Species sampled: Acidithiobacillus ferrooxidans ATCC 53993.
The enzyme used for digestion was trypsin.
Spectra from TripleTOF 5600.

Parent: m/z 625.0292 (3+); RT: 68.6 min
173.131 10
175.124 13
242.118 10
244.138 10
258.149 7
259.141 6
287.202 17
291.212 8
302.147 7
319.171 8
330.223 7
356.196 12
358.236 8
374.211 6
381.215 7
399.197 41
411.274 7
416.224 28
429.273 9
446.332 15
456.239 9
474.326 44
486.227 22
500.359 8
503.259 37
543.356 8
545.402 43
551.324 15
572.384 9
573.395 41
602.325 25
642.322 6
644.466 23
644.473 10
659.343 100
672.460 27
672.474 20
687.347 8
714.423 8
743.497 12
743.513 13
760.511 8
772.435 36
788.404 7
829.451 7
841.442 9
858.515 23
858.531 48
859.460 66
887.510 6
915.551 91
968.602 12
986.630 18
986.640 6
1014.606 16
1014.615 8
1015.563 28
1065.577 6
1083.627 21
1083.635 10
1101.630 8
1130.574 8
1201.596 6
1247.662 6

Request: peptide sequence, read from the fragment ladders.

In neutral form, the 3+ precursor at m/z 625.0292 has a mass of 1872.066 Da.

The y ladder begins at 19.018 (water plus a proton) and is read from the C-terminus:
y? 319.171: +300.153 = a stretch of undetermined residues
y? 416.224: +97.053 = P
y? 503.259: +87.035 = S
y? 602.325: +99.066 = V
y? 659.343: +57.018 = G
y? 772.435: +113.092 = L/I
y? 859.460: +87.025 = S
y? 1015.563: +156.103 = a gap consistent with R, or G + V
y? 1130.574: +115.011 = D
y? 1201.596: +71.022 = A
Remaining mass between the last y ion and MH+: 671.48 = a stretch of undetermined residues

b series | from N-terminus | start H+ (1.007):
b2 474.326: +473.319 = a gap consistent with G + K(+144.10), after taking off the terminal +144.10
b3 573.395: +99.069 = V
b4 672.460: +99.065 = V
b5 743.497: +71.037 = A
b6 858.531: +115.034 = D
b7 915.551: +57.020 = G
b8 1014.615: +99.064 = V
b9 1101.630: +87.015 = S

Combined: [473.319]VVADGVSLGVSP[300.153]. These steps give only the mass of each gap. L = Leu or Ile.

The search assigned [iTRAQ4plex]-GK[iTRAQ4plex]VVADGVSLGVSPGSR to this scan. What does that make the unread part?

[iTRAQ4plex]-GK[iTRAQ4plex] weighs 473.321, for the gap of 473.319.
GSR weighs 300.155, for the gap of 300.153.
The whole peptide comes to 1872.067 Da, against 1872.066 measured.

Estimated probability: 99%
Assignments: 244.138 = y2-18, 287.202 = b3^2, 302.147 = y3-17, 319.171 = y3, 399.197 = y4-17, 416.224 = y4, 446.332 = a2, 474.326 = b2, 486.227 = y5-17, 503.259 = y5, 545.402 = a3, 551.324 = b9^2, 573.395 = b3, 602.325 = y6, 642.322 = y7-17, 644.466 = a4, 659.343 = y7, 672.460 = b4, 743.497 = b5, 772.435 = y8, 841.442 = y9-18, 858.531 = b6, 859.460 = y9, 915.551 = b7, 1014.615 = b8, 1015.563 = y11, 1083.635 = b9-18, 1101.630 = b9, 1130.574 = y12, 1201.596 = y13